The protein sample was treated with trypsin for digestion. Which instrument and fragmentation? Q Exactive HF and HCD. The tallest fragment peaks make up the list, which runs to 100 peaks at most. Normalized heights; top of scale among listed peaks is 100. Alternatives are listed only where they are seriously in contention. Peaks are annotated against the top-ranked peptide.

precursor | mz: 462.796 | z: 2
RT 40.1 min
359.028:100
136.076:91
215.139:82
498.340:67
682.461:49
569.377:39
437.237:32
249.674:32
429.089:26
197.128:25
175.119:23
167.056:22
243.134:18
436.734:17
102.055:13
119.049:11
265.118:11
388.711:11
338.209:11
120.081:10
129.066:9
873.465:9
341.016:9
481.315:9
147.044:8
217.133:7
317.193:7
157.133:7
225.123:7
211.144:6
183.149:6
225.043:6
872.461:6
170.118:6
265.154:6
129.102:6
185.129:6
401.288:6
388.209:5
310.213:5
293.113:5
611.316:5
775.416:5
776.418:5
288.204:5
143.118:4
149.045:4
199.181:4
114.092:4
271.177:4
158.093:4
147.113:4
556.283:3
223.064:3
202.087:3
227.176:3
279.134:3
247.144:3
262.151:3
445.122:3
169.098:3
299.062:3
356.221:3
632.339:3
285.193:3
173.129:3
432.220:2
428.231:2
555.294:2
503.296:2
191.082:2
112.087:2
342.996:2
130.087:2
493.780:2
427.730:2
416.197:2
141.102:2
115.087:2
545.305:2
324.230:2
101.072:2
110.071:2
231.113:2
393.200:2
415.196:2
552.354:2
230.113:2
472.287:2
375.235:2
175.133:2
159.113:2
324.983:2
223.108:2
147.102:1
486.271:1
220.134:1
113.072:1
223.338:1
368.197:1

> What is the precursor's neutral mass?
(m/z − 1.00728) × 2 = 923.577 Da.

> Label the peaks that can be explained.
a1 at 102.055 | Imm-R-NH3 at 112.087 | y1-NH3 at 158.093 | y1 at 175.119 | a2 at 215.139 | b2-H2O at 225.123 | b2 at 243.134 | y4++ at 249.674 | y2-NH3 at 271.177 | y5++ at 285.193 | y2 at 288.204 | int PLL at 324.230 | b3-H2O at 338.209 | b3 at 356.221 | y3 at 401.288 | y4-NH3 at 481.315 | y4 at 498.340 | y5-NH3 at 552.354 | y5 at 569.377 | y6 at 682.461

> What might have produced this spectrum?
EIIAPLLR (0.99)

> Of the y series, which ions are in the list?
y1, y2, y3, y4, y5 and y6.

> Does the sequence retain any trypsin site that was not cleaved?
None were missed.